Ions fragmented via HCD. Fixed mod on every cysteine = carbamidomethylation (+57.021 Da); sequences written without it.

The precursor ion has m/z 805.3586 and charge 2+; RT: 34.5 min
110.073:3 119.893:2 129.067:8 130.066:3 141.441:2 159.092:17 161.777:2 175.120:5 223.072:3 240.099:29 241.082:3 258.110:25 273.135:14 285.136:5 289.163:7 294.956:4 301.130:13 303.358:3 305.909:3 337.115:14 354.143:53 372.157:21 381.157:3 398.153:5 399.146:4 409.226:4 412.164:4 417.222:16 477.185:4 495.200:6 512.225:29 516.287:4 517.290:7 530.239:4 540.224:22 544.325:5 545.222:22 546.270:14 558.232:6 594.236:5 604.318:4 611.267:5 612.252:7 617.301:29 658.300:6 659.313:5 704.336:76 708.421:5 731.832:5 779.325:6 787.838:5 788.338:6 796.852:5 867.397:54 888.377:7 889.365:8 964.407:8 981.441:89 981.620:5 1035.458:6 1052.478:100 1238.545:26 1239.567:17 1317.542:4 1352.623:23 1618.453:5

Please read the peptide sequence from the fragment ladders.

The precursor has m/z 805.3586 and charge 2+, which gives a neutral mass of 1608.703 Da.

y ions, from the C-terminus, starting at water plus a proton (19.018):
y1 175.120: +156.102 = R
y2 289.163: +114.043 = N
y3 417.222: +128.059 = Q
y4 546.270: +129.048 = E
y5 617.301: +71.031 = A
y6 704.336: +87.035 = S
y7 867.397: +163.061 = Y
y8 981.441: +114.044 = N
y9 1052.478: +71.037 = A
y10 1238.545: +186.067 = W
Mass difference, last y ion to MH+: 371.16 = a gap that this step does not resolve

For the b series, read from the N-terminus and start from a proton (1.007):
b2 258.110: +257.103 = a gap that fits A + W, or C(+57.02) + P, or E + Q (order open)
b3 372.157: +114.047 = N
b4 558.232: +186.075 = W

The steps fix <gap 257.103>NWANYSAEQNR, where a mass stands for residues that they leave open.

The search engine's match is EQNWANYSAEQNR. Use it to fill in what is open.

257.103 = EQ (calculated 257.101)
Total: 1608.692 Da calculated, 1608.703 Da from the precursor.

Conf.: 0.99
Marked peaks: Imm-W (159.092); y1 (175.120); b2-H2O (240.099); b2-NH3 (241.082); b2 (258.110); int NW-CO (273.135); y2 (289.163); int NW (301.130); b3-H2O (354.143); b3 (372.157); y3 (417.222); a4 (530.239); b4-H2O (540.224); y4 (546.270); b4 (558.232); b5-H2O (611.267); y5 (617.301); y6 (704.336); y12-H2O++ (731.832); precursor-NH3++ (796.852); y7 (867.397); b7-H2O (888.377); y8-NH3 (964.407); y8 (981.441); y9-NH3 (1035.458); y9 (1052.478); y10 (1238.545)